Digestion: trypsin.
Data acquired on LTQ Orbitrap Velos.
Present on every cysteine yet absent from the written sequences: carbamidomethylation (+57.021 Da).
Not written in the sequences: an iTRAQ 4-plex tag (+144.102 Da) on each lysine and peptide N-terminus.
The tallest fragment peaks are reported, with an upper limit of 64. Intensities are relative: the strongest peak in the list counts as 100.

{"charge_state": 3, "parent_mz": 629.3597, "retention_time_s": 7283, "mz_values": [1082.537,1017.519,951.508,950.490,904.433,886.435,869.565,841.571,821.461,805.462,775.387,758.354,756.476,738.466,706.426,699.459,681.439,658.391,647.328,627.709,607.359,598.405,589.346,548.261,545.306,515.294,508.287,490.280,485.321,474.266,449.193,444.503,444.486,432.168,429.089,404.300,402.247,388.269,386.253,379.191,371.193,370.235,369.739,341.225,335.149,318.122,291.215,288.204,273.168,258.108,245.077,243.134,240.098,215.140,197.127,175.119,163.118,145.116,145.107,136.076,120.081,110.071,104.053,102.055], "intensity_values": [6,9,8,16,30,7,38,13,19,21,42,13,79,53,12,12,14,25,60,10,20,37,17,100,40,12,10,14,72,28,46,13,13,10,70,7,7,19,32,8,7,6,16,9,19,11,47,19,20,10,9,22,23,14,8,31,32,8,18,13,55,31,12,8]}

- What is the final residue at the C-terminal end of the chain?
  It is arginine (R).

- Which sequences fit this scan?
  1) QIVLTGILEQVVNCR | confident, 99%

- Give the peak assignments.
  102.055 [immonium E], 175.119 [y1], 197.127 [int. LT-H2O], 215.140 [int. LT], 240.098 [int. EQ-H2O], 243.134 [int. LE], 258.108 [int. EQ], 273.168 [b1], 318.122 [y2-NH3], 335.149 [y2], 371.193 [int. LEQ], 386.253 [b2], 432.168 [y3-NH3], 449.193 [y3], 485.321 [b3], 548.261 [y4], 598.405 [b4], 647.328 [y5], 681.439 [b5-H2O], 699.459 [b5], 738.466 [b6-H2O], 756.476 [b6], 775.387 [y6], 869.565 [b7], 904.433 [y7], 1017.519 [y8]